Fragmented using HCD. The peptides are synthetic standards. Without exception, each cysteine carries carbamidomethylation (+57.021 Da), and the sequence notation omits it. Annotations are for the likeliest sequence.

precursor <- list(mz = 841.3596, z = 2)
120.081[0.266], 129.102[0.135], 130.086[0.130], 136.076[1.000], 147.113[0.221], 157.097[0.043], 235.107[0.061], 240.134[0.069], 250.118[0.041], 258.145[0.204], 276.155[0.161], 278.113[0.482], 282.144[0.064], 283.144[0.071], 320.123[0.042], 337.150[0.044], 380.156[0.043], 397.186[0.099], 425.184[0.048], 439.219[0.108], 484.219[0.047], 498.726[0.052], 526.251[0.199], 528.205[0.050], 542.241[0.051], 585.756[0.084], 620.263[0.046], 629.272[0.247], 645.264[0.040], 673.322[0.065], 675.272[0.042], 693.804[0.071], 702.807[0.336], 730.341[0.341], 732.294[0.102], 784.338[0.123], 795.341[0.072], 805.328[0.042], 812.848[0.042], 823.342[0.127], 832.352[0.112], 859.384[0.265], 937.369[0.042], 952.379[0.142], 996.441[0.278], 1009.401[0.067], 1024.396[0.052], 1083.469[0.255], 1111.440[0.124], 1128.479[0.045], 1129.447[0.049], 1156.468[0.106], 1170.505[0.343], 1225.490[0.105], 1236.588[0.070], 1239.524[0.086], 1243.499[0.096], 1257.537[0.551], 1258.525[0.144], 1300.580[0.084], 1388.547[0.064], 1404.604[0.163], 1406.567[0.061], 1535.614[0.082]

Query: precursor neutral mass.
Result 1680.705 Da; calc: (m/z − 1.00728) × 2.

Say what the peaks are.
mz,ion
147.11,y1
276.16,y2
439.22,y3
526.25,y4
673.32,y5
730.34,y6
859.38,y7
996.44,y8
498.73,y8^2+
1083.47,y9
542.24,y9^2+
1170.51,y10
585.76,y10^2+
1257.54,y11
629.27,y11^2+
1404.60,y12
702.81,y12^2+
784.34,y13^2+
812.85,y14^2+
278.11,b3
425.18,b4
823.34,b8
952.38,b9
1009.40,b10
1156.47,b11
1243.50,b12
1406.57,b13
1535.61,b14
129.10,y1-H2O
130.09,y1-NH3
258.15,y2-H2O
1239.52,y11-H2O
620.26,y11-H2O^2+
693.80,y12-H2O^2+
805.33,b8-H2O
1225.49,b12-H2O
1388.55,b13-H2O
250.12,a3
397.19,a4
795.34,a8
1128.48,a11
832.35,p-H2O^2+
235.11,internal FS
120.08,Imm-F
136.08,Imm-Y

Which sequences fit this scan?
GGYFSSSHEGFSYEK
Probability: 0.99
Could also be: none in contention